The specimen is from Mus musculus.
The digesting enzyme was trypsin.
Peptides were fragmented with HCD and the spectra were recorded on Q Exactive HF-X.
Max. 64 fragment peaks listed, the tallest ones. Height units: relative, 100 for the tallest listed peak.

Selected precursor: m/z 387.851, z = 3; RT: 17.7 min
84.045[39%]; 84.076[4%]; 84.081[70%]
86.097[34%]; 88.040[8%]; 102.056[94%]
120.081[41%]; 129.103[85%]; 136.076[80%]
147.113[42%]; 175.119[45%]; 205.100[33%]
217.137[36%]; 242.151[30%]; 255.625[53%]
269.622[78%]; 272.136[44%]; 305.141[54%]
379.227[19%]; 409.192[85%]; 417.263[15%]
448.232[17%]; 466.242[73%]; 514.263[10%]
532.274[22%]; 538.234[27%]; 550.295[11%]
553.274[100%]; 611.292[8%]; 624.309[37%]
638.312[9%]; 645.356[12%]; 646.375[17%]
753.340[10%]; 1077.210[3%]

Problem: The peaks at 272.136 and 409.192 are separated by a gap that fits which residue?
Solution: The spacing comes out at 137.056. That corresponds to histidine (H), residue mass 137.059.

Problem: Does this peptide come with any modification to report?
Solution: No.

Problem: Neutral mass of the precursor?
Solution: 1160.531 Da, found by subtracting 1.00728 from the m/z and multiplying the difference by 3.

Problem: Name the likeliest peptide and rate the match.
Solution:
1) DRHEASGFSR (99%)

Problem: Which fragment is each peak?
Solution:
| m/z | ion |
|---|---|
| 84.05 | Imm-E-H2O |
| 88.04 | a1 |
| 102.06 | Imm-E |
| 120.08 | Imm-F |
| 175.12 | y1 |
| 205.10 | b3++ |
| 269.62 | b4++ |
| 272.14 | b2 |
| 305.14 | b5++ |
| 409.19 | b3 |
| 448.23 | y4-H2O |
| 466.24 | y4 |
| 538.23 | b4 |
| 553.27 | y5 |
| 624.31 | y6 |